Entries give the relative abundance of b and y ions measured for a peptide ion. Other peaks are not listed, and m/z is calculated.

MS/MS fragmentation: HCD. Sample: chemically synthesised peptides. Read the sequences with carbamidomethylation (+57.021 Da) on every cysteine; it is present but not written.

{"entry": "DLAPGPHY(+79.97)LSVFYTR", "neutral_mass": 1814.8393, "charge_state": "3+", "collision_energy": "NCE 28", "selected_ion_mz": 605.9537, "masses": [175.119, 229.118, 276.167, 293.653, 300.155, 439.230, 586.298, 633.289, 681.816, 685.367, 710.326, 758.853, 772.399, 794.371, 885.483, 1128.513], "heights": [2, 43, 2, 1, 8, 7, 13, 4, 10, 4, 14, 100, 5, 25, 1, 4], "ion": ["y1", "b2", "y2", "y4²⁺", "b3", "y3", "y4", "y9²⁺", "y10²⁺", "y5", "y11²⁺", "y12²⁺", "y6", "y13²⁺", "y7", "y8"]}

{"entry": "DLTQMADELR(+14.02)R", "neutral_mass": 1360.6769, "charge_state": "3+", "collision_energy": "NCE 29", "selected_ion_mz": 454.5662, "masses": [175.119, 229.118, 229.664, 294.185, 330.166, 351.698, 387.217, 452.737, 458.320, 516.766, 567.290, 587.362, 904.467], "heights": [4, 10, 4, 12, 2, 1, 9, 33, 1, 24, 100, 3, 1], "ion": ["y1", "b2", "y3²⁺", "y4²⁺", "b3", "y5²⁺", "y6²⁺", "y7²⁺", "y3", "y8²⁺", "y9²⁺", "y4", "y7"]}

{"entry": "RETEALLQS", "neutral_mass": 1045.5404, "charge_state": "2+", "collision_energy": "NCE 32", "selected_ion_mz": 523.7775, "masses": [106.050, 234.108, 294.143, 350.685, 407.227, 516.241, 587.278, 700.362, 813.446, 941.505], "heights": [4, 10, 1, 3, 2, 7, 36, 100, 47, 2], "ion": ["y1", "y2", "b5²⁺", "b6²⁺", "b7²⁺", "b4", "b5", "b6", "b7", "b8"]}